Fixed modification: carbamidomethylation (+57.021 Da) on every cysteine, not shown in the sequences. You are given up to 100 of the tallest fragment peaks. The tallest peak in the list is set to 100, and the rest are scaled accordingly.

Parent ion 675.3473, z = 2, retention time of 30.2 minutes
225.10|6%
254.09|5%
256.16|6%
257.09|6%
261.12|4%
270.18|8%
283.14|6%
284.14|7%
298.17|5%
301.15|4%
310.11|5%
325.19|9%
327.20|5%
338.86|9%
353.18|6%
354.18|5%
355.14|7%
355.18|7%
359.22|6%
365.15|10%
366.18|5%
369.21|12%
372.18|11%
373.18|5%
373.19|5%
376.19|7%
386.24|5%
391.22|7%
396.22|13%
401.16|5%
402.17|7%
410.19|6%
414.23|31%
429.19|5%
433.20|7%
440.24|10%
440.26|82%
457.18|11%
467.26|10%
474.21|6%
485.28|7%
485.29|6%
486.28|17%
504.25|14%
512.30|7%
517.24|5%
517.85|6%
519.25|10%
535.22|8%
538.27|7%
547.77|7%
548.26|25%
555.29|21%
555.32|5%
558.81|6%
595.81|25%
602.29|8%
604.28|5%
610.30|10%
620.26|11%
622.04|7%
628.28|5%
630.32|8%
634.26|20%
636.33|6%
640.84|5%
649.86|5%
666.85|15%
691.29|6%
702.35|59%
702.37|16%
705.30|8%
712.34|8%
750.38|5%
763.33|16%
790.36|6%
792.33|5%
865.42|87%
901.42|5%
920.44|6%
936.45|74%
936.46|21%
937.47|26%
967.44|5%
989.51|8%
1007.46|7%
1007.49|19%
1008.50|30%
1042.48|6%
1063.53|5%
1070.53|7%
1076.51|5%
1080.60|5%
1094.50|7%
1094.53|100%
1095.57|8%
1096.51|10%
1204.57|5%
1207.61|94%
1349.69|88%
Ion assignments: 440.26 -> y4, 555.29 -> y5 +D, 702.35 -> y6 +F, 865.42 -> y7 +Y, 936.46 -> y8 +A, 1007.49 -> y9 +A, 504.25 -> y9 2+, 1094.53 -> y10 +S, 547.77 -> y10 2+, 1207.61 -> y11 +I, 256.16 -> b3 +AAI, 414.23 -> b5 +SA, 485.28 -> b6 +A, 602.29 -> b12 2+, 1076.51 -> y10-H2O, 325.19 -> b4-H2O, 396.22 -> b5-H2O, 467.26 -> b6-H2O, 630.32 -> b7-H2O, 386.24 -> a5, 1349.69 -> p
First choice: AAISAAYFDHGVK (prob. 99%)
Mods: none | Precursor mass error: +1.8 ppm | Taxon: Caulobacter vibrioides | Stretches of unproven order: H10-V12

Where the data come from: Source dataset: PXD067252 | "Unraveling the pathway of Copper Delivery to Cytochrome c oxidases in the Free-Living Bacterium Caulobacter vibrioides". The sample was obtained from Caulobacter vibrioides NA1000. Experimental condition: strain: NA1000; material: whole cells. Peptides were generated by digestion with trypsin. Note that the instrument was timsTOF Pro.